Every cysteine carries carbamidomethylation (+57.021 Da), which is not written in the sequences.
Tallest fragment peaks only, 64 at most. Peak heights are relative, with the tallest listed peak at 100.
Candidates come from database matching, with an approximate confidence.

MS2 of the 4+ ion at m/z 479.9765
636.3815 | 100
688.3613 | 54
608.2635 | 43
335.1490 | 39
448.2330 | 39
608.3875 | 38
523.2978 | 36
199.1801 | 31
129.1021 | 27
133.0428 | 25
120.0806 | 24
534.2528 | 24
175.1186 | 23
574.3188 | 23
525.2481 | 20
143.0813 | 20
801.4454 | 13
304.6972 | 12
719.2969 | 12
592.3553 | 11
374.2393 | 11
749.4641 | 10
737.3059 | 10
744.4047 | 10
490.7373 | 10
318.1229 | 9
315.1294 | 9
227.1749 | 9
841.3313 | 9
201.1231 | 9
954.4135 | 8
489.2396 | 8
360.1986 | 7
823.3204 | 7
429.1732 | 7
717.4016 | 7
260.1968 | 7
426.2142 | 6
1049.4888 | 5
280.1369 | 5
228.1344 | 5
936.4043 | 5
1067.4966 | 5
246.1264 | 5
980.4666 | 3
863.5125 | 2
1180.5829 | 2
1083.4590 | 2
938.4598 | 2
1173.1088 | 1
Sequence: LLKN(+0.98)HDEESLECLCR (0.90)
Modifications: deamidation on N4 | Elemental formula: C78H129N23O29S2 | Calculated monoisotopic mass: 1915.8768 Da | Precursor error: +0.0 ppm | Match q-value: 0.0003 | Measured neutral mass: 1915.877 Da
Marked peaks: {"133.0428": "imm C(cam)", "175.1186": "y1", "199.1801": "a2", "227.1749": "b2", "318.1229": "y2-NH3", "335.1490": "y2", "426.2142": "b7++", "448.2330": "y3", "490.7373": "b8++", "525.2481": "b9-H2O++", "534.2528": "b9++", "608.2635": "y4", "719.2969": "y5-H2O", "737.3059": "y5", "980.4666": "b8", "1049.4888": "b9-H2O", "1067.4966": "b9", "1180.5829": "b10"}

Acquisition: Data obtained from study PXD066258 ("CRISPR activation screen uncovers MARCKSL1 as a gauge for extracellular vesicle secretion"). Sample source (organism): Homo sapiens. The study asks how cells balance plasma membrane budding and late endosome fusion in extracellular vesicle release, following up a CRISPRa screen that identified MARCKSL1 as a regulator of CD63 surface display. These runs are gel bands from TurboID proximity biotinylation pull-downs used to find MARCKSL1 interaction partners in human cells. Proteins were digested with trypsin. Fragmented using HCD.